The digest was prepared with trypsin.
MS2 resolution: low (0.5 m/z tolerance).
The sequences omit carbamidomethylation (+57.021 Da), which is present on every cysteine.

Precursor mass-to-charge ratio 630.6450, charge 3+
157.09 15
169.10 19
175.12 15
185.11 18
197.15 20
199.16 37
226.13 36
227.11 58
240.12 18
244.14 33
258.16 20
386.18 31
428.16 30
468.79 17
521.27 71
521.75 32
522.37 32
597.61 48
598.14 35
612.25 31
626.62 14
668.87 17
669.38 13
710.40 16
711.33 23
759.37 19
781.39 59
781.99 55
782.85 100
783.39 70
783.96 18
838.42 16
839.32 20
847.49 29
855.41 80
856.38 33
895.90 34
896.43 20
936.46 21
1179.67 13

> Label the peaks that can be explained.
- a2, 169.10
- b2, 197.15
- y2-H2O, 226.13
- y2-NH3, 227.11
- y2, 244.14
- y7²⁺, 428.16
- b8²⁺ or y8-H2O²⁺, 468.79
- y15³⁺, 597.61
- y5-NH3, 612.25
- b6, 711.33
- y13²⁺, 782.85
- y7-NH3 or y14-H2O²⁺, 838.42
- y14²⁺, 847.49
- y7, 855.41
- y7 13C, 856.38
- y15²⁺, 895.90
- b8, 936.46
- y10, 1179.67

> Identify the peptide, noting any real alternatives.
1. VPEPCQPKVPEPCQPK: confident

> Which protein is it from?
Cornifin-A (SPRR1A, P35321), residues 53 to 68.

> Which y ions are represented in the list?
y2, y7, y10, y13, y14 and y15.